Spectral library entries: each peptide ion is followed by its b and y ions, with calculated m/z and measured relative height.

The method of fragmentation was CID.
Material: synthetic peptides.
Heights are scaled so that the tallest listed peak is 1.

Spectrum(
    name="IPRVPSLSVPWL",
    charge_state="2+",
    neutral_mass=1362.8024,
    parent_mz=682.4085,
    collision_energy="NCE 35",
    mz_values=np.array([318.181,415.234,466.314,514.302,523.821,616.861,625.866,650.398,763.482,850.515,898.503,949.583]),
    intensity_values=np.array([0.040,0.580,0.040,0.050,0.050,0.080,0.040,0.010,0.040,0.030,0.030,1.000]),
    label=["y2","y3","b4","y4","b10²⁺","b11²⁺","y11²⁺","b6","b7","b8","y8","b9"]
)

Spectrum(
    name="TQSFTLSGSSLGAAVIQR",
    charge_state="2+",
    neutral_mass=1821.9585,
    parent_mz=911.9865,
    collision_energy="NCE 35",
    mz_values=np.array([303.178,317.146,416.262,515.330,565.262,586.367,629.859,657.404,678.346,680.383,714.426,753.917,765.378,797.433,822.399,827.510,861.463,996.463,1001.574,1058.595,1109.547,1145.627,1166.569,1237.606,1258.711,1308.643,1359.759,1407.711,1506.828,1520.796,1593.859,1648.854]),
    intensity_values=np.array([0.147,0.059,0.441,0.471,0.059,0.441,0.029,0.265,0.118,0.029,1.000,0.029,0.147,0.147,0.177,0.441,0.088,0.147,0.323,0.618,0.177,0.941,0.118,0.147,0.294,0.177,0.206,0.294,0.059,0.118,0.118,0.059]),
    label=["y2","b3","y3","y4","b5","y5","y13²⁺","y6","b6","y14²⁺","y7","y15²⁺","b7","y16²⁺","b8","y8","y17²⁺","b10","y10","y11","b11","y12","b12","b13","y13","b14","y14","b15","y15","b16","y16","b17"]
)

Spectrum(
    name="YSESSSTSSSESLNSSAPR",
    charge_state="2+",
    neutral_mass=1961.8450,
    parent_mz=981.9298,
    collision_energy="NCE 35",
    mz_values=np.array([343.209,430.241,467.177,480.741,517.273,554.209,567.773,631.316,641.241,705.329,742.289,744.400,748.845,792.361,829.321,831.432,856.882,900.398,916.353,960.474,1003.385,1047.506,1132.428,1134.539,1219.460,1221.571,1322.618,1332.544,1409.650,1446.587,1496.682,1533.619,1583.714,1620.651,1691.688,1788.741]),
    intensity_values=np.array([0.170,0.190,0.010,0.030,0.350,0.050,0.010,0.640,0.050,0.010,0.040,0.290,0.060,0.060,0.070,1.000,0.380,0.010,0.140,0.400,0.020,0.540,0.170,0.640,0.110,0.510,0.460,0.150,0.240,0.150,0.150,0.090,0.070,0.150,0.290,0.020]),
    label=["y3","y4","b4","y9²⁺","y5","b5","y11²⁺","y6","b6","y14²⁺","b7","y7","y15²⁺","y16²⁺","b8","y8","y17²⁺","y18²⁺","b9","y9","b10","y10","b11","y11","b12","y12","y13","b13","y14","b14","y15","b15","y16","b16","b17","b18"]
)

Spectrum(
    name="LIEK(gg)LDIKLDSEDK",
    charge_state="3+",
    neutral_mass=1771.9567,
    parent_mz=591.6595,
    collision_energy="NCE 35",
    mz_values=np.array([227.175,262.140,297.124,299.682,353.666,356.218,417.714,470.279,474.256,478.214,531.769,534.327,598.356,648.382,691.898,706.325,709.380,711.440,756.419,773.902,813.933,826.467,830.444,834.420,939.551]),
    intensity_values=np.array([0.070,0.050,0.010,0.010,0.010,0.030,0.030,0.020,0.420,0.050,0.060,0.050,0.010,0.070,0.020,0.070,0.150,0.030,0.090,1.000,0.030,0.150,0.160,0.020,0.030]),
    label=["b2","y2","y5²⁺","b4²⁺","y6²⁺","b3","y7²⁺","b7²⁺","y8²⁺","y4","y9²⁺","b8²⁺","b4","b10²⁺","b11²⁺","y6","y11²⁺","b5","b12²⁺","y12²⁺","b13²⁺","b6","y13²⁺","y7","b7"]
)

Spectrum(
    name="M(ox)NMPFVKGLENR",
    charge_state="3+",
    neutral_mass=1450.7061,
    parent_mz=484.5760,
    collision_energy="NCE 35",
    mz_values=np.array([175.119,262.086,266.148,289.162,358.706,393.126,408.240,418.204,432.709,461.220,530.301,531.289,582.283,588.310,595.821,637.247,639.305,652.843,716.405,736.316,815.473]),
    intensity_values=np.array([0.025,0.173,0.012,0.136,0.235,0.222,0.049,0.111,0.012,0.025,1.000,0.667,0.049,0.296,0.420,0.025,0.025,0.198,0.037,0.074,0.012]),
    label=["y1","b2","y4²⁺","y2","y6²⁺","b3","y7²⁺","y3","b7²⁺","b8²⁺","y9²⁺","y4","b10²⁺","y5","y10²⁺","b5","b11²⁺","y11²⁺","y6","b6","y7"]
)

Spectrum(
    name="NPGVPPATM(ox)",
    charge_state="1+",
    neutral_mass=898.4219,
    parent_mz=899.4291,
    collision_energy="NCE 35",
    mz_values=np.array([435.191,532.244,631.312,633.336,688.333,734.383,785.386]),
    intensity_values=np.array([0.010,1.000,0.020,0.020,0.050,0.060,0.120]),
    label=["y4","y5","y6","b7","y7","b8","y8"]
)

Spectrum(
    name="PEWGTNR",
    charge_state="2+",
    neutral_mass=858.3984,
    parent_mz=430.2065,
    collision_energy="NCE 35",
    mz_values=np.array([175.119,227.103,390.210,413.182,447.231,470.203,633.310,762.353]),
    intensity_values=np.array([0.010,0.350,0.040,0.090,0.230,0.010,1.000,0.120]),
    label=["y1","b2","y3","b3","y4","b4","y5","y6"]
)

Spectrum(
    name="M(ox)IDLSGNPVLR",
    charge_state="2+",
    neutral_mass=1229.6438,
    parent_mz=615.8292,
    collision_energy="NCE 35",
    mz_values=np.array([175.119,261.127,288.203,328.198,371.714,376.154,387.271,484.324,485.769,489.238,576.270,598.367,633.291,655.389,742.421,747.334,855.505,943.455,970.532,1056.539,1083.616]),
    intensity_values=np.array([0.020,0.170,0.070,0.020,0.010,0.450,0.020,0.500,0.140,0.270,0.250,0.240,0.030,0.690,1.000,0.260,0.330,0.040,0.660,0.080,0.020]),
    label=["y1","b2","y2","y6²⁺","y7²⁺","b3","y3","y4","y9²⁺","b4","b5","y5","b6","y6","y7","b7","y8","b9","y9","b10","y10"]
)

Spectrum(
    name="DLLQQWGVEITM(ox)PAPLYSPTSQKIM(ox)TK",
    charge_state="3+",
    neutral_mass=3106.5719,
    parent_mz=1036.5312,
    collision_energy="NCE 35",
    mz_values=np.array([342.202,382.720,395.196,426.236,470.261,525.287,568.803,598.320,636.375,650.334,706.876,755.403,764.433,784.399,790.921,839.448,841.420,851.466,912.965,940.489,952.513,963.489,1020.031,1049.566,1069.531,1084.552,1134.087,1136.598,1162.597,1182.615,1255.637,1283.663,1299.661,1300.657,1319.666,1357.199,1383.696,1412.745,1430.698,1440.238,1481.240,1496.780,1509.798,1580.835,1598.788,1677.888,1808.925,1971.988]),
    intensity_values=np.array([0.020,0.010,0.010,0.020,0.020,0.030,0.100,0.060,0.030,0.050,0.020,0.240,0.030,0.160,0.040,0.390,0.060,0.030,0.260,0.170,0.030,0.510,0.230,0.040,0.050,0.530,0.160,0.060,1.000,0.120,0.550,0.090,0.030,0.050,0.300,0.030,0.090,0.050,0.080,0.040,0.030,0.020,0.030,0.010,0.040,0.020,0.020,0.020]),
    label=["b3","y6²⁺","y3","y7²⁺","b4","y9²⁺","y10²⁺","b5","y5","y11²⁺","y12²⁺","y13²⁺","y6","b6","y14²⁺","y15²⁺","b7","y7","y16²⁺","b8","y8","y17²⁺","y18²⁺","y9","b9","y19²⁺","y20²⁺","y10","y21²⁺","b10","y22²⁺","b11","y11","b23²⁺","y23²⁺","b24²⁺","y24²⁺","y12","b12","y25²⁺","b26²⁺","y26²⁺","y13","y14","b14","y15","b16","b17"]
)

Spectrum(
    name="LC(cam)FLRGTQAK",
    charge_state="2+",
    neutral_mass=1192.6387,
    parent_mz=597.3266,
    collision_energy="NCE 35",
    mz_values=np.array([218.150,274.122,346.208,421.190,447.256,460.769,488.755,504.278,524.274,540.785,660.379,690.376,747.397,773.463,848.445,920.531,976.503,1047.540]),
    intensity_values=np.array([0.091,0.136,0.045,0.091,0.045,0.136,0.091,0.136,0.727,0.455,0.136,0.227,0.045,0.182,0.136,0.545,0.364,1.000]),
    label=["y2","b2","y3","b3","y4","y8²⁺","b8²⁺","y5","b9²⁺","y9²⁺","y6","b5","b6","y7","b7","y8","b8","b9"]
)